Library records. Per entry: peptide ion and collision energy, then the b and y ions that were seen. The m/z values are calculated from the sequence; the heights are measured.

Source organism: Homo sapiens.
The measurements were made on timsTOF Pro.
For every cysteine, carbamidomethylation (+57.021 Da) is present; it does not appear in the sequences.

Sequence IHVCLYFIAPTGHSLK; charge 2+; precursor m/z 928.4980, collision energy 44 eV
251.15 711 b2
260.20 139 y2
347.23 198 y3
350.22 761 b3
484.29 229 y4
510.25 480 b4
541.31 198 y5
623.33 606 b5
642.36 124 y6
739.41 819 y7
786.40 449 b6
810.45 999 y8
923.53 269 y9
933.47 250 b7
1046.55 247 b8
1070.60 257 y10
1117.59 130 b9
1233.66 74 y11
1346.75 176 y12
1506.78 158 y13
1605.85 142 y14

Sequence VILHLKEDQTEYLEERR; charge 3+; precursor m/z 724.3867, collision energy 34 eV
213.16 502 b2
230.63 549 y3(2+)
326.24 197 b3
331.22 117 y2
433.23 647 y6(2+)
460.26 286 y3
463.30 408 b4
497.75 258 y7(2+)
548.28 188 y8(2+)
576.39 375 b5
589.31 145 y4
612.30 446 y9(2+)
653.85 244 b11(2+)
669.82 703 y10(2+)
702.39 47 y5
704.48 197 b6
734.34 750 y11(2+)
791.93 539 b13(2+)
798.39 999 y12(2+)
833.52 131 b7
854.93 811 y13(2+)
856.45 188 b14(2+)
865.45 56 y6
923.46 333 y14(2+)
948.55 295 b8
980.00 929 y15(2+)
999.02 488 b16(2+)
1036.54 113 y16(2+)
1223.60 108 y9
1338.63 136 y10

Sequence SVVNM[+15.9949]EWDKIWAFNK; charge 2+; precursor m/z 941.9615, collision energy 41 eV
261.16 495 y2
400.22 641 b4
408.22 999 y3
479.26 770 y4
547.25 376 b5
665.34 477 y5
676.30 449 b6
778.42 632 y6
862.38 431 b7
906.52 486 y7
977.40 550 b8
1021.55 394 y8
1105.50 394 b9
1207.63 541 y9
1218.58 110 b10
1336.67 202 y10

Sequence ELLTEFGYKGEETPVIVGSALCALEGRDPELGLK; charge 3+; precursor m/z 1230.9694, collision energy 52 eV
260.20 488 y2
356.22 125 b3
430.30 726 y4
457.27 238 b4
492.78 999 y9(2+)
557.30 647 y10(2+)
586.31 647 b5
649.36 534 y12(2+)
656.40 726 y6
698.84 556 b12(2+)
729.37 500 y13(2+)
733.38 874 b6
771.42 647 y7
790.40 284 b7
821.44 295 y15(2+)
847.42 170 b15(2+)
864.95 590 y16(2+)
903.96 601 b16(2+)
943.00 715 y18(2+)
953.46 307 b8
953.50 693 b17(2+)
984.55 477 y9
999.54 477 y19(2+)
1081.56 318 b9
1097.60 340 y21(2+)
1113.59 397 y10
1138.58 806 b10
1212.64 556 y23(2+)
1226.67 261 y11
1233.12 125 b23(2+)
1297.71 715 y12
1305.68 409 y25(2+)
1369.72 477 y26(2+)
1451.26 568 y27(2+)
1457.74 454 y13
1479.77 500 y28(2+)
1497.71 125 b13
1518.26 636 b28(2+)
1553.30 261 y29(2+)

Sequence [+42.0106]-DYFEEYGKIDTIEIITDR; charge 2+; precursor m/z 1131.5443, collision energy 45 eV
391.19 662 y3
468.18 404 b3
504.28 999 y4
597.22 954 b4
617.36 876 y5
726.26 494 b5
960.54 550 y8
1074.44 707 b8
1075.56 112 y9
1188.65 505 y10
1302.55 314 b10
1373.76 494 y12
1536.83 460 y13

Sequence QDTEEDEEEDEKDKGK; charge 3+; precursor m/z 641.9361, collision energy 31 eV
332.23 235 y3
447.26 280 y4
474.74 636 y8(2+)
539.26 833 y9(2+)
575.35 462 y5
603.23 401 b5
661.29 522 y11(2+)
704.39 212 y6
725.81 999 y12(2+)
790.33 340 y13(2+)
819.42 235 y7
840.86 295 y14(2+)
898.37 538 y15(2+)
976.34 76 b8
1077.51 76 y9
1450.62 182 y12

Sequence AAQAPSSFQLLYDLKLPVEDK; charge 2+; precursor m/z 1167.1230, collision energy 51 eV
271.14 989 b3
342.18 656 b4
391.18 624 y3
490.25 541 y4
587.30 999 y5
613.29 520 b7
700.39 791 y6
760.36 333 b8
828.48 448 y7
888.42 281 b9
941.57 114 y8
1001.51 624 b10
1056.59 749 y9
1114.59 593 b11
1219.66 770 y10
1332.74 114 y11

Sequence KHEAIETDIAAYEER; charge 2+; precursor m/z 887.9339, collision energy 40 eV
266.16 317 b2
304.16 772 y2
395.20 999 b3
433.20 445 y3
466.24 712 b4
579.32 534 b5
596.27 346 y4
667.30 99 y5
708.37 415 b6
738.34 218 y6
809.42 326 b7
851.43 356 y7
924.44 504 b8
966.45 544 y8
1037.53 346 b9
1067.50 228 y9
1108.56 247 b10
1179.60 376 b11
1196.54 445 y10
1309.63 287 y11
1380.66 554 y12
1471.71 109 b13
1509.71 228 y13
1600.75 603 b14

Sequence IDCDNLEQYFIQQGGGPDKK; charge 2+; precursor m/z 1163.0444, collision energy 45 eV
504.18 999 b4
601.33 947 y6
618.22 482 b5
658.35 655 y7
731.30 448 b6
786.41 947 y8
860.35 982 b7
914.47 930 y9
1027.55 947 y10
1337.68 190 y12

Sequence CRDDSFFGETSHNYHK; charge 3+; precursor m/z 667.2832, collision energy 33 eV
274.10 72 b4(2+)
284.17 132 y2
317.14 61 b2
317.62 34 b5(2+)
349.67 175 y5(2+)
391.15 105 b6(2+)
393.19 131 y6(2+)
432.17 99 b3
443.71 318 y7(2+)
447.24 200 y3
464.68 139 b7(2+)
493.20 159 b8(2+)
508.23 94 y8(2+)
536.74 182 y9(2+)
547.19 402 b4
557.72 48 b9(2+)
561.28 236 y4
608.24 134 b10(2+)
610.28 209 y10(2+)
634.22 766 b5
698.34 361 y5
720.29 143 b12(2+)
727.33 108 y12(2+)
777.31 336 b13(2+)
781.29 999 b6
785.37 258 y6
842.36 67 y14(2+)
858.84 265 b14(2+)
886.42 311 y7
927.37 79 b15(2+)
928.36 295 b7
985.38 326 b8
1015.46 142 y8
1072.48 309 y9
1114.43 129 b9
1215.47 74 b10
1219.55 87 y10
1302.51 60 b11

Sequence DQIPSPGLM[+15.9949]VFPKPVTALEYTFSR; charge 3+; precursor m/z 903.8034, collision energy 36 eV
244.09 503 b2
357.18 847 b3
409.22 104 y3
454.23 185 b4
458.23 222 y7(2+)
541.26 196 b5
544.27 218 y9(2+)
642.34 229 y11(2+)
673.33 278 y5
706.38 204 y12(2+)
754.91 122 y13(2+)
762.40 244 b14(2+)
802.37 130 y6
808.42 185 b8
828.44 155 y14(2+)
877.98 255 y15(2+)
951.50 248 y16(2+)
986.49 207 y8
1036.55 189 y18(2+)
1085.07 329 y19(2+)
1128.59 37 y20(2+)
1177.12 999 y21(2+)
1233.66 152 y22(2+)
1283.66 44 y11
1298.64 170 b12
1411.76 181 y12

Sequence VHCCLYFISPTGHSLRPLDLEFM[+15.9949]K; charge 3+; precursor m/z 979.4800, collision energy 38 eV
237.13 703 b2
397.17 316 b3
441.22 510 y3
557.20 683 b4
570.26 214 y4
670.28 754 b5
683.34 285 y5
779.91 999 y13(2+)
798.37 112 y6
833.34 560 b6
878.96 652 y15(2+)
922.47 387 y16(2+)
964.97 438 b16(2+)
979.01 122 y17(2+)
980.41 734 b7
1008.51 581 y8
1013.49 612 b17(2+)
1052.55 449 y18(2+)
1093.50 245 b8
1127.55 673 b19(2+)
1134.08 469 y19(2+)
1164.61 245 y9
1180.53 143 b9
1190.62 459 y20(2+)
1248.61 510 b21(2+)
1270.64 367 y21(2+)
1350.65 214 y22(2+)

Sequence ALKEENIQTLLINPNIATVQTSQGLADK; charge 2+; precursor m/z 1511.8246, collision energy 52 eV
333.18 999 y3
503.28 685 y5
685.35 985 b6
718.37 742 y7
798.44 685 b7
947.48 428 y9
1147.60 428 y11
1480.84 970 b13
1542.81 143 y15
1656.86 300 y16

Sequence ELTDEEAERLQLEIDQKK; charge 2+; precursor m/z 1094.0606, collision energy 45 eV
275.21 999 y2
403.27 625 y3
717.29 467 b6
760.42 476 y6
788.33 532 b7
873.50 103 y7
917.37 261 b8